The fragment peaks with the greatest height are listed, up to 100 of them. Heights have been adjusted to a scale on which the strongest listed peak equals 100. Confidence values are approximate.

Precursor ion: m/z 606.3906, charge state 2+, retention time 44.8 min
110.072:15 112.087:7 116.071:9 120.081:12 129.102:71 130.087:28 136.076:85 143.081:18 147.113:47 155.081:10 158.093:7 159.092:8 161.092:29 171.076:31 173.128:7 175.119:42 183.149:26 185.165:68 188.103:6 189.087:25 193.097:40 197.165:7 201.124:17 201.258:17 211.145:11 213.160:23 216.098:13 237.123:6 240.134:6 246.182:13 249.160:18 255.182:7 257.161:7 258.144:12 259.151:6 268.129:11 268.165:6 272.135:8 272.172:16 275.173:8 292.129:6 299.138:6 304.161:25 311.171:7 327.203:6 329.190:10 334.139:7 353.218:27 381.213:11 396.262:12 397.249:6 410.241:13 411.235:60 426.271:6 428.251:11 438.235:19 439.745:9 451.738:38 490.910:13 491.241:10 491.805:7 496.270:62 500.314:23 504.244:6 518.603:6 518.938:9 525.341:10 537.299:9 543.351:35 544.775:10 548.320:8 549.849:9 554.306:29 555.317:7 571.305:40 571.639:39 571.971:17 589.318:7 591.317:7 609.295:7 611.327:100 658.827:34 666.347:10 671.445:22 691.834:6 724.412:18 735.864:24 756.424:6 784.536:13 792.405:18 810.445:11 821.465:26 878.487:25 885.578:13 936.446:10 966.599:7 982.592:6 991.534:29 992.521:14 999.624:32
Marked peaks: 147.113 (y1), 246.182 (y2), 543.351 (y5), 671.445 (y6), 784.536 (y7), 885.578 (y8), 999.624 (y9), 500.314 (y9++), 549.849 (y10++), 213.160 (b2), 327.203 (b3), 428.251 (b4), 966.599 (b9), 129.102 (y1-H2O), 130.087 (y1-NH3), 525.341 (y5-H2O), 982.592 (y9-NH3), 491.805 (y9-NH3++), 410.241 (b4-H2O), 185.165 (a2), 426.271 (IKPS internal)
What it could be:
- LVNTIKPSIVK - secure
Mods: none
Calculated mass: 1210.7649 Da
Precursor error: +1.4 ppm
Bond coverage: 8 of 10
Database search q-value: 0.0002

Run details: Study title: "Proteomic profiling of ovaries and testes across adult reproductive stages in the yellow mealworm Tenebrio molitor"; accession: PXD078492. The sample is from Tenebrio molitor. Conditions of this sample: material: ovary; time: 1 days post-eclosion. Enzyme used for proteolysis: trypsin. Tandem mass spectra were obtained on Q Exactive HF by means of HCD fragmentation.